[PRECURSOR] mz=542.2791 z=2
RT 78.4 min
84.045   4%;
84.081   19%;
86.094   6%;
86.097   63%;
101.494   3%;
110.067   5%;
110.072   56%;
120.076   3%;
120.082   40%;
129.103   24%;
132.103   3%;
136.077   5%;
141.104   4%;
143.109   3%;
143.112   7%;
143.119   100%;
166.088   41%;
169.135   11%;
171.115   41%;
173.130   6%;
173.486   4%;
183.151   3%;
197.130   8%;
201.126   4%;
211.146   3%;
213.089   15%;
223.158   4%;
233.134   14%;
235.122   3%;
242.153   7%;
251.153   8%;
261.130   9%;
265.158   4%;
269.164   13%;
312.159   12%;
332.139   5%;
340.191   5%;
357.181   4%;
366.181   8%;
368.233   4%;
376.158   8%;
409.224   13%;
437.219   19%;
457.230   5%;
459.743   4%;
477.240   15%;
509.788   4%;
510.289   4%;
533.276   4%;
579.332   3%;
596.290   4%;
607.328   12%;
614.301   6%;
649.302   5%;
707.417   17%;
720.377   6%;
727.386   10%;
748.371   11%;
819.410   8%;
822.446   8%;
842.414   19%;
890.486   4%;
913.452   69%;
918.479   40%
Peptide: GLADLHPDVF
Match probability: 99%
Modified residues: none
Chemical formula: C50H74N12O15
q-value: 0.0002
Source protein: Large ribosomal subunit protein uL4m (MRPL4, Q9BYD3)
Position in protein: 78-87
Taxon: Homo sapiens
Fragment matches:
166.088	y1
265.158	y2
477.240	y4
614.301	y5
727.386	y6
842.414	y7
913.452	y8
457.230	y8²⁺
171.115	b2
242.153	b3
357.181	b4
607.328	b6
819.410	b8
918.479	b9
459.743	b9²⁺
596.290	y5-H2O
143.119	a2
579.332	a6
890.486	a9
533.276	parent-H2O²⁺
213.089	internal PD
223.158	internal LH-CO
235.122	internal HP
251.153	internal LH
312.159	internal PDV
366.181	internal DLH
437.219	internal ADLH
86.097	immonium L/I
110.072	immonium H
120.082	immonium F

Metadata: Organism of origin: Homo sapiens. Conditions of this sample: run type: fraction series; strain: SK-N-MC expressing HLA-A*02:01; material: cells; health: Ewing sarcoma; treatment: interferon gamma; dose: 100 IU/mL; time: 24 h; extract: HLA class I peptides (bb7.2 immunoprecipitation); fraction: 5. Enzyme field: none; sample not digested. Spectra were acquired by HCD fragmentation; the instrument was Orbitrap Fusion.